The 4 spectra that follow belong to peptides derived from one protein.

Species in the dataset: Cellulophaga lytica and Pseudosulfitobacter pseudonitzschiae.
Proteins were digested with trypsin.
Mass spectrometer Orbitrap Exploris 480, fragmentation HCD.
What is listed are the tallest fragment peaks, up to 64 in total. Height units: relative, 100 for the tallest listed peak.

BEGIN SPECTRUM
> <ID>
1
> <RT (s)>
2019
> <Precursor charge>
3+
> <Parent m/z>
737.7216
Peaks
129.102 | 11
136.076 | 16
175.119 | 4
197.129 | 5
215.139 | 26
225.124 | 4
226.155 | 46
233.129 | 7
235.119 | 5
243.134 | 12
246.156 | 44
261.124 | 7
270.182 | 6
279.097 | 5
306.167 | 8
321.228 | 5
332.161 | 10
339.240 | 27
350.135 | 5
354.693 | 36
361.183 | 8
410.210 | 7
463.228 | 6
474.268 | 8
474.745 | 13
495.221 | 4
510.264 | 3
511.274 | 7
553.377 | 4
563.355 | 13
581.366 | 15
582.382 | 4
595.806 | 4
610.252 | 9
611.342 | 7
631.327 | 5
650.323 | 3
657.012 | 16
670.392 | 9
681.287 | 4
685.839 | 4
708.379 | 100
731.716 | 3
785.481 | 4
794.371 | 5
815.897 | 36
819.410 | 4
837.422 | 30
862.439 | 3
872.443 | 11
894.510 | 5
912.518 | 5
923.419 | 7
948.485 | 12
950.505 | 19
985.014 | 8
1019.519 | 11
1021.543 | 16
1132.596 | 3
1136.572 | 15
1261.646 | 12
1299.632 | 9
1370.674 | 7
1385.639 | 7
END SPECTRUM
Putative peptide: ELPKLPYAYDALEPHIDAR [0.99]
Peak assignments:
| m/z | ion |
|---|---|
| 136.08 | imm(Y) |
| 175.12 | y1 |
| 215.14 | a2 |
| 225.12 | b2-H2O |
| 226.16 | internal PK |
| 233.13 | internal PY-CO |
| 235.12 | internal PH |
| 243.13 | b2 |
| 246.16 | y2 |
| 261.12 | internal PY |
| 279.10 | internal YD |
| 306.17 | y5^2 |
| 332.16 | internal PYA |
| 339.24 | internal LPK |
| 350.14 | internal AYD |
| 354.69 | y6^2 |
| 361.18 | y3 |
| 410.21 | y7-H2O^2 |
| 463.23 | internal PHID |
| 474.27 | y4 |
| 495.22 | internal PYAY |
| 511.27 | y9^2 |
| 563.36 | b5-H2O |
| 581.37 | b5 |
| 595.81 | b10^2 |
| 610.25 | internal PYAYD |
| 631.33 | b11^2 |
| 650.32 | y11^2 |
| 657.01 | y17^3 |
| 670.39 | internal PKLPYA |
| 681.29 | internal PYAYDA |
| 685.84 | y12^2 |
| 708.38 | y6 |
| 731.72 | parent-H2O^3 |
| 815.90 | y14^2 |
| 819.41 | y7-H2O |
| 837.42 | y7 |
| 872.44 | y15^2 |
| 894.51 | b8-H2O |
| 912.52 | b8 |
| 950.51 | y8 |
| 985.01 | y17^2 |
| 1021.54 | y9 |
| 1136.57 | y10 |
| 1261.65 | b11 |
| 1299.63 | y11 |
| 1370.67 | y12 |

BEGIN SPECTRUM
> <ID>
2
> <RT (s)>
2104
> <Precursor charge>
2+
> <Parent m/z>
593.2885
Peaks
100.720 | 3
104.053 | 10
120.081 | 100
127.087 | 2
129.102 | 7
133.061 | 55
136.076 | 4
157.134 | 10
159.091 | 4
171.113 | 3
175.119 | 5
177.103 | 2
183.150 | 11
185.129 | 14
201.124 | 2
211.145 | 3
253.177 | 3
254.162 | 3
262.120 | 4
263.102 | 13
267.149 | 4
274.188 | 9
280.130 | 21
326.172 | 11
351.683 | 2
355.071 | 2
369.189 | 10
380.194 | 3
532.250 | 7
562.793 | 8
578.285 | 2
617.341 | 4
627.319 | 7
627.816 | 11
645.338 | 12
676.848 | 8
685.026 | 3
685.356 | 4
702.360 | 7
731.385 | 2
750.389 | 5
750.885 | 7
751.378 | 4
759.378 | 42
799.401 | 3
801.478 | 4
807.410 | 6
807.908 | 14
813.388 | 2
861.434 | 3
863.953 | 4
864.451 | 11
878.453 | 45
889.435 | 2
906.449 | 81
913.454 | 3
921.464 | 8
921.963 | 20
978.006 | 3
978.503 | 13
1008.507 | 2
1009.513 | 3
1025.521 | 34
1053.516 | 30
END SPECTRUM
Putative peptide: RPDYIGGFFN [0.99]
Peak assignments:
| m/z | ion |
|---|---|
| 120.08 | imm(F) |
| 133.06 | y1 |
| 136.08 | imm(Y) |
| 171.11 | internal IG |
| 254.16 | b2 |
| 262.12 | y2-H2O |
| 263.10 | y2-NH3 |
| 280.13 | y2 |
| 351.68 | b6^2 |
| 369.19 | b3 |
| 380.19 | b7^2 |
| 532.25 | b4 |
| 617.34 | a5 |
| 645.34 | b5 |
| 702.36 | b6 |
| 731.39 | a7 |
| 759.38 | b7 |
| 878.45 | a8 |
| 906.45 | b8 |
| 1025.52 | a9 |
| 1053.52 | b9 |

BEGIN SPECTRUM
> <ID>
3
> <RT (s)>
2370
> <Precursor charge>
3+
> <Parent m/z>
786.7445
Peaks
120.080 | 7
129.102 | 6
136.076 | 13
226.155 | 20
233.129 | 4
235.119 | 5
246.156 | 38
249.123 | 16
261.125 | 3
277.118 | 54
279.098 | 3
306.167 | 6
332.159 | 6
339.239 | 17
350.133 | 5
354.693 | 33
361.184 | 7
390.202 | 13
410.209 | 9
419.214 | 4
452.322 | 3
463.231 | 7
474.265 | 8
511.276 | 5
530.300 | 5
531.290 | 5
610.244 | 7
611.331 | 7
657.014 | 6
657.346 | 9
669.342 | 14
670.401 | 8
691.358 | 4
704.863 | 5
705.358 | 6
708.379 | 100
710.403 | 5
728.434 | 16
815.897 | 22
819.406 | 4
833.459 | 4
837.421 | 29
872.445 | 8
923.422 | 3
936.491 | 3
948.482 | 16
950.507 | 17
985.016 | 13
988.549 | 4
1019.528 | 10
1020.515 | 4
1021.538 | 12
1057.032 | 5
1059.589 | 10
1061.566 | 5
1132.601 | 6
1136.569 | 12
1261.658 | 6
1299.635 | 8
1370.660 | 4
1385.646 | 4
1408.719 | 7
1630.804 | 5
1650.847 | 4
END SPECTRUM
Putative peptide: FELPKLPYAYDALEPHIDAR [0.99]
Peak assignments:
| m/z | ion |
|---|---|
| 120.08 | imm(F) |
| 136.08 | imm(Y) |
| 226.16 | internal PK |
| 233.13 | internal PY-CO |
| 235.12 | internal PH |
| 246.16 | y2 |
| 249.12 | a2 |
| 261.13 | internal PY |
| 277.12 | b2 |
| 279.10 | internal YD |
| 306.17 | y5^2 |
| 332.16 | internal PYA |
| 339.24 | internal LPK |
| 350.13 | internal AYD |
| 354.69 | y6^2 |
| 361.18 | y3 |
| 390.20 | b3 |
| 410.21 | y7-H2O^2 |
| 419.21 | y7^2 |
| 452.32 | internal LPKL |
| 463.23 | internal PHID |
| 474.27 | y4 |
| 511.28 | y9^2 |
| 530.30 | b9^2 |
| 611.33 | y5 |
| 657.01 | y17^3 |
| 657.35 | y17^3 isotope |
| 669.34 | b11^2 |
| 691.36 | y6-NH3 |
| 704.86 | b12^2 |
| 705.36 | b12^2 isotope |
| 708.38 | y6 |
| 728.43 | b6 |
| 815.90 | y14^2 |
| 819.41 | y7-H2O |
| 837.42 | y7 |
| 872.45 | y15^2 |
| 936.49 | y16^2 |
| 950.51 | y8 |
| 985.02 | y17^2 |
| 988.55 | b8 |
| 1021.54 | y9 |
| 1057.03 | b18^2 |
| 1059.59 | b9 |
| 1136.57 | y10 |
| 1299.64 | y11 |
| 1370.66 | y12 |
| 1408.72 | b12 |
| 1630.80 | y14 |
| 1650.85 | b14 |

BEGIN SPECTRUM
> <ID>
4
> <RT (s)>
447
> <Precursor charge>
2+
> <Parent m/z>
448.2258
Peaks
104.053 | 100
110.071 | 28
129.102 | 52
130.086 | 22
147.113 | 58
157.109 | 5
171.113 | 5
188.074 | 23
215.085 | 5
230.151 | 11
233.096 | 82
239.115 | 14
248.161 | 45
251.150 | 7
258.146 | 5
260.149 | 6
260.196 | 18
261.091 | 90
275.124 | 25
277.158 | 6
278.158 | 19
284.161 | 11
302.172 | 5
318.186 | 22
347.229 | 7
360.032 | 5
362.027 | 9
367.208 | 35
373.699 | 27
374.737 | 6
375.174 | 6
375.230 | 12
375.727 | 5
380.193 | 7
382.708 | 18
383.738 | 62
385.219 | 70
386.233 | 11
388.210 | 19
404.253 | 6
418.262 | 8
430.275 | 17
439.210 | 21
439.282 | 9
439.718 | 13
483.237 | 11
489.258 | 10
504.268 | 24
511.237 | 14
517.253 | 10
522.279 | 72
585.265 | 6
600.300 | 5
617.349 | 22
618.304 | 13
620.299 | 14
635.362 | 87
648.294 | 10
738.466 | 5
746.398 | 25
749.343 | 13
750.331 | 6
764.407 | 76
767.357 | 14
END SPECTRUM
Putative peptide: MEIHHTK [0.99]
Peak assignments:
| m/z | ion |
|---|---|
| 104.05 | imm(M) |
| 110.07 | imm(H) |
| 129.10 | y1-H2O |
| 130.09 | y1-NH3 |
| 147.11 | y1 |
| 230.15 | y2-H2O |
| 233.10 | a2 |
| 239.12 | internal HT |
| 248.16 | y2 |
| 251.15 | internal IH |
| 261.09 | b2 |
| 275.12 | internal HH |
| 318.19 | y5^2 |
| 367.21 | y3-H2O |
| 373.70 | y6-H2O^2 |
| 375.17 | b6^2 |
| 380.19 | internal EIH |
| 382.71 | y6^2 |
| 385.22 | y3 |
| 388.21 | internal IHH |
| 439.72 | parent-NH3^2 |
| 483.24 | a4 |
| 489.26 | internal IHHT |
| 504.27 | y4-H2O |
| 511.24 | b4 |
| 517.25 | internal EIHH |
| 522.28 | y4 |
| 617.35 | y5-H2O |
| 620.30 | a5 |
| 635.36 | y5 |
| 648.29 | b5 |
| 746.40 | y6-H2O |
| 749.34 | b6 |
| 764.41 | y6 |

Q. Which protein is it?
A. Superoxide dismutase (Celly_1246, F0RGP5, Cellulophaga lytica).

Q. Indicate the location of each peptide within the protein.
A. FELPKLPYAYDALEPHIDAR (26-45), ELPKLPYAYDALEPHIDAR (27-45), MEIHHTK (47-53), RPDYIGGFFN (201-210).

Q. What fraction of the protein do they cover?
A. The covered part amounts to 37 of 225 residues (16%).